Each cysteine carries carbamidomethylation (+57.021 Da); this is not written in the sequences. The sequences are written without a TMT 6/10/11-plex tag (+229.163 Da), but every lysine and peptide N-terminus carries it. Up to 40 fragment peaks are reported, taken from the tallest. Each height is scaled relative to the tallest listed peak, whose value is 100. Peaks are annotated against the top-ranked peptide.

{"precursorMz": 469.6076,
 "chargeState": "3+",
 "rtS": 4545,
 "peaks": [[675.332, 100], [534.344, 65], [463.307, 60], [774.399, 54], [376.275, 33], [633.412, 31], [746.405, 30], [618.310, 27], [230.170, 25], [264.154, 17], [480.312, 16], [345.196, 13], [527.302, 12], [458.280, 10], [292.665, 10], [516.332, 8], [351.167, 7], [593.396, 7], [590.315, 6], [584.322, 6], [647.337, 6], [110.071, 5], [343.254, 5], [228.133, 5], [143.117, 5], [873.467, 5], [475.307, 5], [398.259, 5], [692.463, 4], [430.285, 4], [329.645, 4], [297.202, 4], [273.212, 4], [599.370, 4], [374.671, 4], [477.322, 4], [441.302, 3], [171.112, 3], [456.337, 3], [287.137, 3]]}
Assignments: y1 +K at 376.275 | y2 +S at 463.307 | y3 +A at 534.344 | y4 +V at 633.412 | b1 +D at 345.196 | b2 +L at 458.280 | b3 +C at 618.310 | b4 +G at 675.332 | b5 +V at 774.399 | b6 +V at 873.467 | y3-H2O at 516.332 | a2 at 430.285 | a3 at 590.315 | a4 at 647.337 | a5 at 746.405 | internal-VA-CO at 143.117 | internal-VA at 171.112 | cleaved tag at 230.170
Peptide call: DLCGVVASK (confidence 99%)
Cleavages seen: 8 of 8
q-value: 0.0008
Protein match: Ribonuclease inhibitor (RNH1, A0ABI7W5Q9)
Residues: 256-264
Neutral mass: 1405.801 Da
Residues the ladder does not order: none

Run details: The sample analysed here came from Felis catus. The peptides come from proteins digested with trypsin. Data were collected on Orbitrap Fusion Lumos.